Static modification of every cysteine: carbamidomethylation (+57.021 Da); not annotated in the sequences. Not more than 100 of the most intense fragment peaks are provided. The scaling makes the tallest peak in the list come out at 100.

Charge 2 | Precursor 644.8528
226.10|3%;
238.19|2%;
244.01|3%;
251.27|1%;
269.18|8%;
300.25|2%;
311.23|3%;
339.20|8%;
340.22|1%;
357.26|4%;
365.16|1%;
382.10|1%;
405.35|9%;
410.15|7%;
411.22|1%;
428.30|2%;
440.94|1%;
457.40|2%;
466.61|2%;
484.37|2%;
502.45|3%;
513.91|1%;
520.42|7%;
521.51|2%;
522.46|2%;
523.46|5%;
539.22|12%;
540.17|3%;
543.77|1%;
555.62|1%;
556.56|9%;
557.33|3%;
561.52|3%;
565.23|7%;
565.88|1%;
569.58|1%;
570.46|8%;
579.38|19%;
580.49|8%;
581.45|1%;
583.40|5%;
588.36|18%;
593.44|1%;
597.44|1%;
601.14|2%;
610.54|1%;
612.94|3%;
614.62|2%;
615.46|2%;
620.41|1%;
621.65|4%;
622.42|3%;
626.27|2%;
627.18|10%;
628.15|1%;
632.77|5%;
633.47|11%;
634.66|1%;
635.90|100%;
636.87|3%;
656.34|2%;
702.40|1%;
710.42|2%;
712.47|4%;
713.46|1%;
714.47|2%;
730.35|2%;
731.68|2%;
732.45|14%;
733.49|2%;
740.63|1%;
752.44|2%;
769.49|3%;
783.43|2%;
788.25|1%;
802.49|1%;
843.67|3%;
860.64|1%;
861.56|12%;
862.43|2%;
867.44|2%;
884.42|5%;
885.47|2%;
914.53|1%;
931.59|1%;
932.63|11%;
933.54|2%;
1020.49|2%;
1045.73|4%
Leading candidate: ENLAEVLDK[+8.0142]HL [near certain, 99%]
Mass error: -0.3 ppm
Share of listed intensity explained: 60%
Backbone bonds with an ion: 9 of 10
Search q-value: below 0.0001
Measured neutral mass: 1287.691 Da
Residues the ladder does not order: E1-N2
Marked peaks: b2-18 (226.10), y2 (269.18), b3-18 (339.20), b3 (357.26), y3 (405.35), b4 (428.30), y4 (520.42), y4 M+1 (521.51), y9^2+ (523.46), b5-18 (539.22), b5-18 M+1 (540.17), b5 (557.33), b10^2+ (579.38), y5 (633.47), y5 M+1 (634.66), p-18^2+ (635.90), b6 (656.34), y6-18 (714.47), y6 (732.45), y6 M+1 (733.49), b7 (769.49), y7 (861.56), y7 M+1 (862.43), b8-17 (867.44), b8 (884.42), b8 M+1 (885.47), y8 (932.63), y8 M+1 (933.54), y9 (1045.73)

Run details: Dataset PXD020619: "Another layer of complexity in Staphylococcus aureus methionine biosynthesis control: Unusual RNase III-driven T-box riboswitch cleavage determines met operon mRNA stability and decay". The material is from Staphylococcus aureus subsp. aureus str. Newman. Glass-bead lysis, TCEP reduction, iodoacetamide alkylation, tryptic in-solution digest, C18 ZipTip desalting; nanoLC (20 cm C18, 180 min acetonitrile gradient) on Orbitrap Elite/Velos Pro, full scan at 60,000 resolution, top-20 CID MS/MS in ion trap. The proteins were cleaved with trypsin. Which fragmentation method? CID. Fragment m/z values are accurate only to about 0.5.